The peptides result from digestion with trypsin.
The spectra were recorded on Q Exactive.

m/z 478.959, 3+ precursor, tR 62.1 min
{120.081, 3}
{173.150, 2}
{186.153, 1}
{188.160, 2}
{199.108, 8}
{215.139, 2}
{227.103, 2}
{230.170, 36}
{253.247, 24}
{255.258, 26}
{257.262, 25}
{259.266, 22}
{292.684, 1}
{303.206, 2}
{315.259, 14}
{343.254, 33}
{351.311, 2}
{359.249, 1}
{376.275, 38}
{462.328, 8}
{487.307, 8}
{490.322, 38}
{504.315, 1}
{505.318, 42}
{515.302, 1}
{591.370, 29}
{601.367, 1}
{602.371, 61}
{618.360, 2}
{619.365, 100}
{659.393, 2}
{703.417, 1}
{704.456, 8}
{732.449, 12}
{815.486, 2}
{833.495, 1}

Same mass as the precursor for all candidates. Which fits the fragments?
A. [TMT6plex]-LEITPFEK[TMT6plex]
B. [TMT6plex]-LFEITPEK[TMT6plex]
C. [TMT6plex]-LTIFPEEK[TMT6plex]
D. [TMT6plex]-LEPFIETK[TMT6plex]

Candidate B.

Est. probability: 99%
What each peak is:
immonium F: 120.081
TP internal: 199.108
IT internal: 215.139
PE internal: 227.103
cleaved tag: 230.170
y3-H2O 2+: 292.684
a1: 315.259
b1: 343.254
y1-NH3: 359.249
y1: 376.275
a2: 462.328
y2-H2O: 487.307
b2: 490.322
y2: 505.318
a3: 591.370
y3: 602.371
b3: 619.365
y4: 703.417
a4: 704.456
b4: 732.449
b5-H2O: 815.486
b5: 833.495